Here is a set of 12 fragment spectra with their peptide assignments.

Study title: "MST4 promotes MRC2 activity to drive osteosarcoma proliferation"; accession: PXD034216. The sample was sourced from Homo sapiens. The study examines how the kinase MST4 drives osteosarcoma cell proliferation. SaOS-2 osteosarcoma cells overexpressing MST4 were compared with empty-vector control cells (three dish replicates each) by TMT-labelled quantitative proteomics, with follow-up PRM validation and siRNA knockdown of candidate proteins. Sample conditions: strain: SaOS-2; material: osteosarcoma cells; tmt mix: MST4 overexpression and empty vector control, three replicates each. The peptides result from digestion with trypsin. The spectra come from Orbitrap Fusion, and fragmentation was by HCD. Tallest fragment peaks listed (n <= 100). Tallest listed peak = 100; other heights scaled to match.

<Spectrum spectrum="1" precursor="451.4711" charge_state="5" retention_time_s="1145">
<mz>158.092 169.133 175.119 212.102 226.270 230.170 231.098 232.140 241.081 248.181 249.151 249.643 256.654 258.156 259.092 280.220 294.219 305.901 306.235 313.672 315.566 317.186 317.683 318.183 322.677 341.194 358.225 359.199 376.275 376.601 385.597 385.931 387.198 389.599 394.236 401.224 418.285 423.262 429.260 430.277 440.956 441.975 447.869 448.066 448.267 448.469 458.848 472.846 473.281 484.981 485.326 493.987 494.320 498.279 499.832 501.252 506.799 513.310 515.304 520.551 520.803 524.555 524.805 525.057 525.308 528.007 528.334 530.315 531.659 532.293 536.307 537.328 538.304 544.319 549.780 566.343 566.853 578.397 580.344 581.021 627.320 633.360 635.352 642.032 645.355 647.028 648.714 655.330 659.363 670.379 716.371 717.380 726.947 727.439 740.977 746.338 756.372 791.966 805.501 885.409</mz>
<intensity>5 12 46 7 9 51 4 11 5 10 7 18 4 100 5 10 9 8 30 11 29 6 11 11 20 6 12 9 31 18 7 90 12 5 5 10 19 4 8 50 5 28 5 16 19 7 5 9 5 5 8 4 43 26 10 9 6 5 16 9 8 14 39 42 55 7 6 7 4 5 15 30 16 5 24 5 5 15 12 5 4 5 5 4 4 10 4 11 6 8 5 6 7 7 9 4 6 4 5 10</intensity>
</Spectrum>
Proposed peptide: [+229.1629]-K[+229.1629]K[+229.1629]PNPVEEEPSRR
Conf.: 0.99
Backbone bonds with an ion: 8 of 12 | From protein: Proliferation marker protein Ki-67 (MKI67, P46013) | Neutral mass: 2252.319 Da
Assignments: y4++ (258.156) | b4+++ (385.931) | intact tag (230.170) | y1 (175.119) | b7+++ (494.320) | b8+++ (537.328) | b2+++ (315.566) | y4-NH3 (498.279) | y9++ (549.780) | y5++ (322.677) | b5+++ (418.285) | p-NH3^5 13C (448.267) | y4-NH3++ (249.643) | p-NH3^5 (448.066) | y4 (515.304) | b4++ (578.397) | y6++ (387.198) | b9+++ (580.344) | y11++ (655.330) | y5-H2O++ (313.672) | y3-NH3 (401.224) | y7-NH3 (885.409) | b7++ (740.977) | b2++ (472.846) | b1++ (294.219) | y8++ (501.252) | p-NH3^5 13C2 (448.469) | internal PN (212.102) | y4-H2O++ (249.151) | internal PSR (341.194) | y1-NH3 (158.092) | internal EE-H2O (241.081) | p-H2O^5 (447.869) | internal EE (259.092) | b8++ (805.501) | internal EE-CO (231.098) | y5-NH3 (627.320)

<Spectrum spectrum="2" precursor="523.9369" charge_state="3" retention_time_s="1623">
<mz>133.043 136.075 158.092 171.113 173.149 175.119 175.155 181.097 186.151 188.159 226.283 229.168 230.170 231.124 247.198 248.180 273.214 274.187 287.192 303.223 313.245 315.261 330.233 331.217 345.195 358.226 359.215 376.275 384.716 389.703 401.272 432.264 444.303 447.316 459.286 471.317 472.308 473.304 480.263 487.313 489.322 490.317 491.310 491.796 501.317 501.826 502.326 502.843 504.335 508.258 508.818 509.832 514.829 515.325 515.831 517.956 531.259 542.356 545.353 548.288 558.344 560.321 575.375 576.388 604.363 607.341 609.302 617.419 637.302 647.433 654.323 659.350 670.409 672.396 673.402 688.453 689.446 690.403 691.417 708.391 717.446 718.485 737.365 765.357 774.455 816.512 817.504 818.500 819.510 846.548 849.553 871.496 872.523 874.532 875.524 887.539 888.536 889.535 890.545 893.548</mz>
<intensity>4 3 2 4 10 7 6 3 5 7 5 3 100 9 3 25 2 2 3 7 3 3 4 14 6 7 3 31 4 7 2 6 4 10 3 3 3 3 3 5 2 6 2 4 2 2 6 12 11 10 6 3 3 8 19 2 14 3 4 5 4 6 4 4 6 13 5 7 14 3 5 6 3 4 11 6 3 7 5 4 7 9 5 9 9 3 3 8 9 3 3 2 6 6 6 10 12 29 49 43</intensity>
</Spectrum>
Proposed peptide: [+229.1629]-DYEQPTC[+57.0215]AK[+229.1629]
Conf.: 0.90
Backbone bonds with an ion: 8 of 8 | From protein: Protein TASOR (TASOR, Q9UK61) | Neutral mass: 1568.789 Da
Assignments: intact tag (230.170) | y1 (376.275) | b3 (637.302) | y3 (607.341) | b2 (508.258) | y2 (447.316) | b4 (765.357) | b1 (345.195) | a3 (609.302) | a4 (737.365) | y4 (708.391) | imm C(cam) (133.043) | a2 (480.263) | imm Y (136.075)

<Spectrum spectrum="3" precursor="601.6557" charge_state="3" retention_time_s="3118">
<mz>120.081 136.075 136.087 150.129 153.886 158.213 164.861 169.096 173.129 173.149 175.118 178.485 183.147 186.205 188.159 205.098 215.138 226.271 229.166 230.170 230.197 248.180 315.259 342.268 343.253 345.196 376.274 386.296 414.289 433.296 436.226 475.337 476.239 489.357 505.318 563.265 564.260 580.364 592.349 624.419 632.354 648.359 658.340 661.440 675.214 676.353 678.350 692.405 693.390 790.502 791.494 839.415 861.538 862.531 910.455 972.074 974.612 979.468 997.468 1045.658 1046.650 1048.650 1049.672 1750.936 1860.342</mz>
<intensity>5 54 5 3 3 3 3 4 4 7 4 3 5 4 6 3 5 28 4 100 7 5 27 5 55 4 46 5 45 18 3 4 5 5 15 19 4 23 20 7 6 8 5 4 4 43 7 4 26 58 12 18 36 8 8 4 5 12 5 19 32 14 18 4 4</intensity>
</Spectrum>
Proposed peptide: [+229.1629]-DMSLYASLTSEK[+229.1629]
Conf.: 0.99
Backbone bonds with an ion: 10 of 11 | From protein: Microtubule-associated protein 1B (MAP1B, P46821) | Neutral mass: 1801.945 Da
Assignments: intact tag (230.170) | imm Y (136.075) | y1 (376.274) | b4 (676.353) | y4 (693.390) | y3 (592.349) | b3 (563.265) | b5 (839.415) | y2 (505.318) | b7-H2O (979.468) | a4 (648.359) | b6 (910.455) | b2 (476.239) | b4-H2O (658.340) | b1 (345.196)

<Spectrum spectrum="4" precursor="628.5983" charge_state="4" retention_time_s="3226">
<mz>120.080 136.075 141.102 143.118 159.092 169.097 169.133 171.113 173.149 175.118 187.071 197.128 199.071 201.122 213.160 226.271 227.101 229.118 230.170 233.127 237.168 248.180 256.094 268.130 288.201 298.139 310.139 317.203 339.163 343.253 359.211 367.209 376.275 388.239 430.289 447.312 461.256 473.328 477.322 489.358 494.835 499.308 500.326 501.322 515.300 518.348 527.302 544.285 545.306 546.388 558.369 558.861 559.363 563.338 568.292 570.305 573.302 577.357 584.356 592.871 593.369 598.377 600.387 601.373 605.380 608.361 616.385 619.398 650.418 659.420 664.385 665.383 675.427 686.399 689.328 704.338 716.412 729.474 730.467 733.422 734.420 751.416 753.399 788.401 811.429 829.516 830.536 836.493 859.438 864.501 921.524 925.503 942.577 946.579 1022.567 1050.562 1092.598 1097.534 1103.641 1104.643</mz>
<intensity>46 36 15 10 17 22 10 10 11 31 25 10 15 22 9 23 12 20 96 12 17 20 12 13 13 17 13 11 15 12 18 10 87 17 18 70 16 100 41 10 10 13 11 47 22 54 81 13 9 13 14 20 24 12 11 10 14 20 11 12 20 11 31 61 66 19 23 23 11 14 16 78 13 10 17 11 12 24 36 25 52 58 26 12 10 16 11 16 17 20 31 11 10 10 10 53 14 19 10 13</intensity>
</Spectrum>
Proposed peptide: [+229.1629]-EPAPETADGPYLVIVEQPK[+229.1629]
Conf.: 0.90
Backbone bonds with an ion: 7 of 18 | From protein: Nuclear factor NF-kappa-B p100 subunit (NFKB2, Q00653) | Neutral mass: 2510.364 Da
Assignments: y2 (473.328) | intact tag (230.170) | y1 (376.275) | b3 (527.302) | imm Y (136.075) | b5 (753.399) | b9 (1097.534) | b1 (359.211) | y2++ (237.168) | a3 (499.308) | y3-NH3 (584.356) | y6 (942.577)

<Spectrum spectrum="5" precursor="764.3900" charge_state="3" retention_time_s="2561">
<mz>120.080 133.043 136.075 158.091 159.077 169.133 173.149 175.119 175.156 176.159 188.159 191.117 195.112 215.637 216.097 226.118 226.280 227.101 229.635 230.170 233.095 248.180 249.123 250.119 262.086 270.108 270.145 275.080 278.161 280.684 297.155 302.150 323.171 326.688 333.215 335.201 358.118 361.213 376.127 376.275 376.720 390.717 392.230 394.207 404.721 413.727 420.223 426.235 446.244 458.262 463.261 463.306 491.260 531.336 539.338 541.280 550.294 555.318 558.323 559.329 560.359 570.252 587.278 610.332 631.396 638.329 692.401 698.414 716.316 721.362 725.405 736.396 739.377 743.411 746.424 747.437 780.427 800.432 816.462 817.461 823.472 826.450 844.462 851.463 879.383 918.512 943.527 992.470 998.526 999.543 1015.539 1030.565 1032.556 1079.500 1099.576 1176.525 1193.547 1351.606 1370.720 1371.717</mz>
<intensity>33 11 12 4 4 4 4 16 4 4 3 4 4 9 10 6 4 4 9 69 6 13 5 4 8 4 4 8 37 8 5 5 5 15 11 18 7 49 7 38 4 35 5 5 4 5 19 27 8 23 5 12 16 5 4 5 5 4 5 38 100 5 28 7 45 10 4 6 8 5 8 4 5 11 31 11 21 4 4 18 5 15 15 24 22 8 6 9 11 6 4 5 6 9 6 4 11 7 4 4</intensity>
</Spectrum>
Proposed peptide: [+229.1629]-MPPPQAFTC[+57.0215]NTADAPSK[+229.1629]
Conf.: 0.99
Backbone bonds with an ion: 15 of 16 | From protein: Mitochondrial Rho GTPase 1 (RHOT1, Q8IXI2) | Neutral mass: 2290.148 Da
Assignments: y3 (560.359) | intact tag (230.170) | b1 (361.213) | y4 (631.396) | y1 (376.275) | imm F (120.080) | y5 (746.424) | b6 (851.463) | b2 (458.262) | b5 (780.427) | internal PPPQ (420.223) | y6 (817.461) | internal PPPQA (491.260) | y2 (463.306) | a1 (333.215) | imm C(cam) (133.043) | b7 (998.526) | internal PPPQAF (638.329) | y3++ (280.684) | y7 (918.512) | internal TC[+57.0215]N-H2O (358.118) | internal TC[+57.0215]N (376.127) | b8 (1099.576) | y8 (1032.556) | internal PPQ (323.171) | internal PPQAF (541.280) | internal PQA (297.155) | a6 (823.472) | internal PPQA (394.207) | y6-NH3 (800.432) | b3 (555.318)

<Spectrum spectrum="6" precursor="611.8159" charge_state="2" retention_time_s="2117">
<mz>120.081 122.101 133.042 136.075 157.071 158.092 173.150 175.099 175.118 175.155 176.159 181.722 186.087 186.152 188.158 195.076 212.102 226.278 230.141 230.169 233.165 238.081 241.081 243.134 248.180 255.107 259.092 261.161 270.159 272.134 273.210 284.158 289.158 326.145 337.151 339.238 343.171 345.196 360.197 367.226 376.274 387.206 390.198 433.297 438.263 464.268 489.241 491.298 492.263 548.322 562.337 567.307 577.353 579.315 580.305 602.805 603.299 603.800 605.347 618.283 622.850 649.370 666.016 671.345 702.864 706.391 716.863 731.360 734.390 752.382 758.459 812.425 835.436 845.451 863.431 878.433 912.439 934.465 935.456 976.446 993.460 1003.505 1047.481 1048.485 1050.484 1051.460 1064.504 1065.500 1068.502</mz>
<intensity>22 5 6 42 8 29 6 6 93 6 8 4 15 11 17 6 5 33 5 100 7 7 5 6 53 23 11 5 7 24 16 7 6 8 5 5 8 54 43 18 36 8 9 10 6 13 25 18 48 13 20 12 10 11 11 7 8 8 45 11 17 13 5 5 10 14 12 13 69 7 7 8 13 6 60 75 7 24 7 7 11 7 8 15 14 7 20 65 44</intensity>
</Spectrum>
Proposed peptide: [+229.1629]-DFLEEANR
Conf.: 0.99
Backbone bonds with an ion: 7 of 7 | From protein: Ribosomal RNA-processing protein 8 (RRP8, O43159) | Neutral mass: 1221.617 Da
Assignments: intact tag (230.169) | y1 (175.118) | y7 (878.433) | b4 (734.390) | b5 (863.431) | b1 (345.196) | b2 (492.263) | b3 (605.347) | y3 (360.197) | y1-NH3 (158.092) | y4 (489.241) | y2-NH3 (272.134) | b6 (934.465) | imm F (120.081) | internal AN (186.087) | a4 (706.391) | a2 (464.268) | a5 (835.436) | y6 (731.360) | y5 (618.283) | internal EE (259.092) | a3 (577.353) | internal FLE (390.198) | y3-NH3 (343.171) | p-NH3++ 13C (603.800) | p-NH3++ (603.299) | internal FL-CO (233.165) | p-H2O++ (602.805) | y2 (289.158) | internal LE (243.134) | internal FL (261.161) | internal EE-H2O (241.081)

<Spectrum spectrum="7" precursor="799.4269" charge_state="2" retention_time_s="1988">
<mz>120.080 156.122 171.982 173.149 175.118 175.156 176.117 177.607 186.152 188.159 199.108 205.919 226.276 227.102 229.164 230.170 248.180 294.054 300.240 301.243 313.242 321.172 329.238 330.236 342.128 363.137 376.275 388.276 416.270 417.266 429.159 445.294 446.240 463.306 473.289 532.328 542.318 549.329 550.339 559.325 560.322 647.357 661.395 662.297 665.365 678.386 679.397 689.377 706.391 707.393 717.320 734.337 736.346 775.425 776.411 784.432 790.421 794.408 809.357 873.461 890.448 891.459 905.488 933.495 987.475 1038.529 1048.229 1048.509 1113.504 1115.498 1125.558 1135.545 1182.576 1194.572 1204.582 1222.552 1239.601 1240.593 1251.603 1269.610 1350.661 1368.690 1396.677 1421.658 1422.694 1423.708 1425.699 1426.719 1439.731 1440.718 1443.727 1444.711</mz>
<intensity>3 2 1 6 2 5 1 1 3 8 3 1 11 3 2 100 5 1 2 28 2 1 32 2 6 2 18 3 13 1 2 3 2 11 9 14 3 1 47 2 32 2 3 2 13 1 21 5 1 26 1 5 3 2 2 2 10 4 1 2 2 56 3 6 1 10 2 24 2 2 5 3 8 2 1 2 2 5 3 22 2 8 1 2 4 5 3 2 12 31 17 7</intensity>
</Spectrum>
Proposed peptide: [+229.1629]-VSGSFPEDSSK[+229.1629]
Conf.: 0.99
Backbone bonds with an ion: 10 of 10 | From protein: Syntaxin-7 (STX7, O15400) | Neutral mass: 1596.839 Da
Assignments: intact tag (230.170) | y6 (891.459) | y3 (550.339) | b4 (560.322) | b1 (329.238) | a1 (301.243) | b5 (707.393) | b8 (1048.509) | y10 (1269.610) | a5 (679.397) | y1 (376.275) | y3-H2O (532.328) | b2 (416.270) | y4 (665.365) | y2 (463.306) | y7 (1038.529) | p-H2O++ (790.421) | b3 (473.289) | y9 (1182.576) | internal PED (342.128) | y8 (1125.558) | b5-H2O (689.377) | y5 (794.408) | a2 (388.276) | imm F (120.080) | b9 (1135.545) | y10-H2O (1251.603) | internal PE (227.102) | a3 (445.294) | internal PE-CO (199.108) | internal PEDS (429.159) | y4-H2O (647.357)

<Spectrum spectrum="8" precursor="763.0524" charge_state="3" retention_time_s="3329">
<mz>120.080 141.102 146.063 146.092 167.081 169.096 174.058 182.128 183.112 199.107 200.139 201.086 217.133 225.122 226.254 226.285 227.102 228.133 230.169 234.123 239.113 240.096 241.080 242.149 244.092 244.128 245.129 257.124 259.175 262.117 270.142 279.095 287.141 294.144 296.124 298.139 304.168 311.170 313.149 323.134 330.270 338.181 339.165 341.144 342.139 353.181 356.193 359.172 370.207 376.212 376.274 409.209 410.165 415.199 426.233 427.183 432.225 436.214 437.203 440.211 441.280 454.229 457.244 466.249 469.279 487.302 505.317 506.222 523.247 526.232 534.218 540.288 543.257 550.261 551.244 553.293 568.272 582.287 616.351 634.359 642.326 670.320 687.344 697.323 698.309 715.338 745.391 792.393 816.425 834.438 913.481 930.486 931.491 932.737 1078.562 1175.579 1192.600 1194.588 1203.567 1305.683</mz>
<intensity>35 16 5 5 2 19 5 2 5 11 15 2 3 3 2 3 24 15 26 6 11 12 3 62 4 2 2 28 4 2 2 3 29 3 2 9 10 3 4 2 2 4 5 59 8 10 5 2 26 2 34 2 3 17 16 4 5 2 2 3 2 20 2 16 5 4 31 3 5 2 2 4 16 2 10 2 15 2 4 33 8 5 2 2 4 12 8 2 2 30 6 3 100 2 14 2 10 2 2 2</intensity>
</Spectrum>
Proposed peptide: [+42.0106]-MLQQVPENINFPAEEEK[+229.1629]
Conf.: 0.99
Backbone bonds with an ion: 13 of 16 | From protein: Isoleucine--tRNA ligase, cytoplasmic (IARS1, P41252) | Neutral mass: 2286.135 Da
Assignments: y6 (931.491) | internal LQ (242.149) | internal PEN (341.144) | imm F (120.080) | y1 (376.274) | y3 (634.359) | y2 (505.317) | y5 (834.438) | b2 (287.141) | internal QQ (257.124) | intact tag (230.169) | internal LQQ (370.207) | internal PE (227.102) | internal QVPE (454.229) | internal PA (169.096) | b3 (415.199) | b4 (543.257) | internal PA-CO (141.102) | y6++ (466.249) | internal QV-CO (200.139) | internal QV (228.133) | internal PENIN (568.272) | y7 (1078.562) | internal PENINF (715.338) | internal PE-CO (199.107) | y8 (1192.600) | internal PAE (298.139) | b5 (642.326) | y4-H2O (745.391) | internal NF-CO (234.123) | y6-H2O (913.481) | internal QQV (356.193) | a1 (146.063) | b1 (174.058) | y2-H2O (487.302) | y3-H2O (616.351) | internal EN (244.092) | internal PAEE (427.183) | internal VPEN (440.211) | internal FP-CO (217.133) | y6-H2O++ (457.244) | internal PEN-H2O (323.134) | y8-NH3 (1175.579) | internal NFP (359.172) | internal FP (245.129) | y5-H2O (816.425) | b4-NH3 (526.232) | internal AE (201.086) | internal NF (262.117) | y9 (1305.683) | y5-NH3++ (409.209)

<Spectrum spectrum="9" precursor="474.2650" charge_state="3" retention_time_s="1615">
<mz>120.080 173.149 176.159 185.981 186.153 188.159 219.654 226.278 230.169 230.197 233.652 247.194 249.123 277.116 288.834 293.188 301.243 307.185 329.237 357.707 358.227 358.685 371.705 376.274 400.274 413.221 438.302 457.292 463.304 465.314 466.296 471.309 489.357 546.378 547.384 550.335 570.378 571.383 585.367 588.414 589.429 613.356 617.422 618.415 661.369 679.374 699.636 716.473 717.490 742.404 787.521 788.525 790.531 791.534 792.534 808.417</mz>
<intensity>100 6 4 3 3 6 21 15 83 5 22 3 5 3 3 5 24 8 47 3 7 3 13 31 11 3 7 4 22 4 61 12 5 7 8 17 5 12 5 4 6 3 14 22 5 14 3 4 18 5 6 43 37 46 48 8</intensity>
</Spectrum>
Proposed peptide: [+229.1629]-VHFEESSK[+229.1629]
Conf.: 0.99
Backbone bonds with an ion: 7 of 7 | From protein: X-ray repair cross-complementing protein 6 (XRCC6, P12956) | Neutral mass: 1419.773 Da
Assignments: imm F (120.080) | intact tag (230.169) | b2 (466.296) | b1 (329.237) | y1 (376.274) | a1 (301.243) | b2++ (233.652) | y2 (463.304) | y3 (550.335) | y4 (679.374) | b4++ (371.705) | y5 (808.417) | b3++ (307.185) | a2 (438.302) | internal FE-CO (249.123) | a3 (585.367) | y4-H2O (661.369) | b4 (742.404) | internal FE (277.116) | b3 (613.356)

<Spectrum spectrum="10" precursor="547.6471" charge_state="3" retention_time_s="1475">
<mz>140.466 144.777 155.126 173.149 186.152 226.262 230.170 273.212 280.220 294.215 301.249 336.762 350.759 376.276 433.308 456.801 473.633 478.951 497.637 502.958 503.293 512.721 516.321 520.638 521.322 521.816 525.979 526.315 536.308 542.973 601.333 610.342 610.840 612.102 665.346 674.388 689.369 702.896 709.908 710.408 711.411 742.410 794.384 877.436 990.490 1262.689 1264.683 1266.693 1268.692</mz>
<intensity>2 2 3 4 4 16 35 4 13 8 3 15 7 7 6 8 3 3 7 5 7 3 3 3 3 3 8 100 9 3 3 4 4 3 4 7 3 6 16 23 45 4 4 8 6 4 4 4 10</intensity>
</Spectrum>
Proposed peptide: [+229.1629]-K[+229.1629]LM[+15.9949]EEC[+57.0215]K[+229.1629]
Conf.: 0.90
Backbone bonds with an ion: 6 of 6 | From protein: Vesicle-associated membrane protein-associated protein A (VAPA, Q9P0L0) | Neutral mass: 1639.919 Da
Assignments: p-CH4SO+++ (526.315) | intact tag (230.170) | y2 (536.308) | b1++ (294.215) | y1 (376.276) | b2++ (350.759) | y3 (665.346) | y4 (794.384)

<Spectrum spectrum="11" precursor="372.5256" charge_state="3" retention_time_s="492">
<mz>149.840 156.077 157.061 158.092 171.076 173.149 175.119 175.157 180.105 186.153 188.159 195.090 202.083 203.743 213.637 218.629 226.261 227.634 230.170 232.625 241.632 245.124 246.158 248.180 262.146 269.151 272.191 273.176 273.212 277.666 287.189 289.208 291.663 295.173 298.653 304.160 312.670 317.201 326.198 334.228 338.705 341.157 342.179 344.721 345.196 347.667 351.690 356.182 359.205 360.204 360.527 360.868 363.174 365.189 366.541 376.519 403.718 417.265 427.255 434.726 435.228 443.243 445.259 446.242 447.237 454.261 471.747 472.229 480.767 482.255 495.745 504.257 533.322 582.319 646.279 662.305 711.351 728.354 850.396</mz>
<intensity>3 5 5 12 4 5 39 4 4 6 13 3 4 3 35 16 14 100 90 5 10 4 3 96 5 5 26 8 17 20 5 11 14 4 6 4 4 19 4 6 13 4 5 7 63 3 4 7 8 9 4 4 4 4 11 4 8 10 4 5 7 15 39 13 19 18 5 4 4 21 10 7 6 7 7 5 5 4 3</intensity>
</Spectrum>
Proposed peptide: [+229.1629]-SHSESPSR
Conf.: 0.95
Backbone bonds with an ion: 4 of 7 | From protein: Adenomatous polyposis coli protein (APC, P25054) | Neutral mass: 1114.555 Da
Assignments: b2++ (227.634) | intact tag (230.170) | y1 (175.119) | b1 (317.201) | b2 (454.261) | b2-H2O++ (218.629) | y1-NH3 (158.092) | a1 (289.208) | y3 (359.205) | y3-NH3 (342.179) | y6 (662.305) | y2-NH3 (245.124) | y3++ (180.105)

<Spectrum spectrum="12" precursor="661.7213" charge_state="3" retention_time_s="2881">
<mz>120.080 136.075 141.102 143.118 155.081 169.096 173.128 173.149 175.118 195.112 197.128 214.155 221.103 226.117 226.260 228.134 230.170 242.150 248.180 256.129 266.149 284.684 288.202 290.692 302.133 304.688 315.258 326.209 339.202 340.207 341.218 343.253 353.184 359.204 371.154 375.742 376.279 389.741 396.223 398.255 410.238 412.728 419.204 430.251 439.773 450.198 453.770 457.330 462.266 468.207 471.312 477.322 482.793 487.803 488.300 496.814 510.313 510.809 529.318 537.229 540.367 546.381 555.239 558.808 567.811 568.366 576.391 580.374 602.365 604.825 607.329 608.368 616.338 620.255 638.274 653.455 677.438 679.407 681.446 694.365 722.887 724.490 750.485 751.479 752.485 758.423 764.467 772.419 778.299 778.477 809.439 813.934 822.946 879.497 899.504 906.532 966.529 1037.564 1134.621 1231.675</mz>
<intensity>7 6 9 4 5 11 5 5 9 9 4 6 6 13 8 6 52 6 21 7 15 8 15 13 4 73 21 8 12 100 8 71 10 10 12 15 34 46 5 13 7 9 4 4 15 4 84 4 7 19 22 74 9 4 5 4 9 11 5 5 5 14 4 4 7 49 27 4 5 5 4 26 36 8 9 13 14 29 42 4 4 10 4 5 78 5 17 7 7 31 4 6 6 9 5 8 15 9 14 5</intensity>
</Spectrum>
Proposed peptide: [+229.1629]-IPQLAPPASDSTVTK[+229.1629]
Conf.: 0.99
Backbone bonds with an ion: 13 of 14 | From protein: Serine/threonine-protein kinase N2 (PKN2, Q16513) | Neutral mass: 1982.142 Da
Assignments: b5 (752.485) | y2 (477.322) | b1 (343.253) | intact tag (230.170) | b3 (568.366) | b4 (681.446) | y10++ (616.338) | y1 (376.279) | y3 (576.391) | a1 (315.258) | internal PPASD (468.207) | y5 (764.467) | y7 (966.529) | internal APP (266.149) | y4 (677.438) | y9 (1134.621) | a4 (653.455) | internal PQL (339.202) | internal PASD (371.154) | internal PPAS (353.184) | a5 (724.490) | y8 (1037.564) | y6 (879.497) | internal PQLA (410.238) | y9++ (567.811) | internal PAS (256.129) | a3 (540.367) | y10 (1231.675) | internal PPASDS (555.239) | y9-H2O++ (558.808) | y10-H2O++ (607.329)